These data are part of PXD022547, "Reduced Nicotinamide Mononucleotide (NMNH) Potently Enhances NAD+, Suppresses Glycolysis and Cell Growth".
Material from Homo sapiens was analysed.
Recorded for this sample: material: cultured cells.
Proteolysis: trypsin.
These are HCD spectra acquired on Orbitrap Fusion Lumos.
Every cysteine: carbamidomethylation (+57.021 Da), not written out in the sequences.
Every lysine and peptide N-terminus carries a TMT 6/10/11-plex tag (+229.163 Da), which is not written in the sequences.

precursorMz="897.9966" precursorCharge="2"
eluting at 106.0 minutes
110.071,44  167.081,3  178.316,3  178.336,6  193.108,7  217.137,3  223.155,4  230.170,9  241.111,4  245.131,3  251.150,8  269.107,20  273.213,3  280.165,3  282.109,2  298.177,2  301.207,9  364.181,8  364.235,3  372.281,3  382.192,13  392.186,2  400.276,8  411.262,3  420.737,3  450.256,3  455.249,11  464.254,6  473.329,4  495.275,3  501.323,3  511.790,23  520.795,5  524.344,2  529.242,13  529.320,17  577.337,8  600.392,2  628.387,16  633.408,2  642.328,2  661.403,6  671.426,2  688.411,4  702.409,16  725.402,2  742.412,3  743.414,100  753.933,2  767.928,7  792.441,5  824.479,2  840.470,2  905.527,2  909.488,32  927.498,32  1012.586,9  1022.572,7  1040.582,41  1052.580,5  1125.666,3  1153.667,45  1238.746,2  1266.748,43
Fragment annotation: 110.071: immonium H; 217.137: int ML-CO; 223.155: int LH-CO; 230.170: intact tag; 241.111: int HM-CO; 245.131: int ML; 251.150: int LH; 269.107: int HM; 273.213: a1; 280.165: int PSL-H2O; 298.177: int PSL; 301.207: b1; 364.235: int LLH; 372.281: a2; 382.192: int LHM; 392.186: y3; 400.276: b2; 411.262: int PSLL; 495.275: int LLHM; 501.323: a3; 524.344: int PSLLL; 529.242: y4; 529.320: b3; 600.392: a4; 628.387: b4; 642.328: y5; 661.403: int PSLLLH; 702.409: b11++; 725.402: b5-H2O; 743.414: b5; 767.928: b12++; 824.479: b13++; 840.470: b6; 909.488: b7-H2O; 927.498: b7; 1012.586: a8; 1022.572: b8-H2O; 1040.582: b8; 1052.580: y9; 1125.666: a9; 1153.667: b9; 1266.748: b10
Best hit: AVEVDPSLLLHMLE
Est. probability: 0.99
PTMs: only the fixed ones
Chemical formula: C78[13C]4H136N17[15N]O24S
Calculated monoisotopic mass: 1793.9800 Da
Error: -0.8 ppm
Intensity explained: 83%
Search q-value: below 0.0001
Source protein: Death domain-containing protein CRADD (CRADD, P78560)
Protein's organism: Homo sapiens
Neutral mass: 1793.979 Da